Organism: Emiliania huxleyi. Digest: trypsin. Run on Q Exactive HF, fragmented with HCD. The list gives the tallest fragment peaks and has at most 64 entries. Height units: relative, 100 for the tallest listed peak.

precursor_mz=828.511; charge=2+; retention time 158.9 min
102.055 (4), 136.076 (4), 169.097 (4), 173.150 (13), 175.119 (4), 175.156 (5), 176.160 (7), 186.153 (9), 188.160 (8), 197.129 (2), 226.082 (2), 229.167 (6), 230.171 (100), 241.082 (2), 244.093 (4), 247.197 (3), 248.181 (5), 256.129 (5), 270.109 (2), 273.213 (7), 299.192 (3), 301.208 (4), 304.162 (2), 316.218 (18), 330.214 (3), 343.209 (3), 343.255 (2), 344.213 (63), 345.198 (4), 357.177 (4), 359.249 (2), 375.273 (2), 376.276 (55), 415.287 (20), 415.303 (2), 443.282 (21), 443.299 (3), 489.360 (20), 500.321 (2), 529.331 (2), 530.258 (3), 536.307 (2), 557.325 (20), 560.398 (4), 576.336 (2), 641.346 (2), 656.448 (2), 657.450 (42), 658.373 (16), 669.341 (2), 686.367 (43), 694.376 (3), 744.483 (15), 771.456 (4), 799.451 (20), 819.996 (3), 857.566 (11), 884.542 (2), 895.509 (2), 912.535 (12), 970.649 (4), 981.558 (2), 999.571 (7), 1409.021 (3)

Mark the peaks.
m/z 230.171: tag ion
m/z 344.213: b1
m/z 376.276: y1
m/z 686.367: b4
m/z 657.450: y4
m/z 443.282: b2
m/z 415.287: a2
m/z 799.451: b5
m/z 557.325: b3
m/z 489.360: y2
m/z 316.218: a1
m/z 658.373: a4
m/z 744.483: y5
m/z 912.535: b6
m/z 857.566: y6
m/z 999.571: b7
m/z 256.129: int(SPA)
m/z 169.097: int(PA)
m/z 771.456: a5
m/z 560.398: y3
m/z 970.649: y7
m/z 244.093: int(NE)
m/z 102.055: Imm-E
m/z 357.177: int(NEI)
m/z 819.996: precursor-NH3++
m/z 981.558: b7-H2O
m/z 529.331: a3
m/z 895.509: b6-NH3
m/z 884.542: a6
m/z 359.249: y1-NH3
m/z 669.341: b4-NH3
m/z 226.082: int(NE-H2O)

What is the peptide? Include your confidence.
[TMT6plex]-NVNEIISPALK[TMT6plex], very strong, 99%

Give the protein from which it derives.
phosphopyruvate hydratase (EMIHUDRAFT_420746, R1DW82), residues 120 to 130; it is shared, with other genes numbering 1.

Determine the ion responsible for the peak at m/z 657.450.
m/z 657.450 = y4; the last 4 residues (PALK), charge 1+.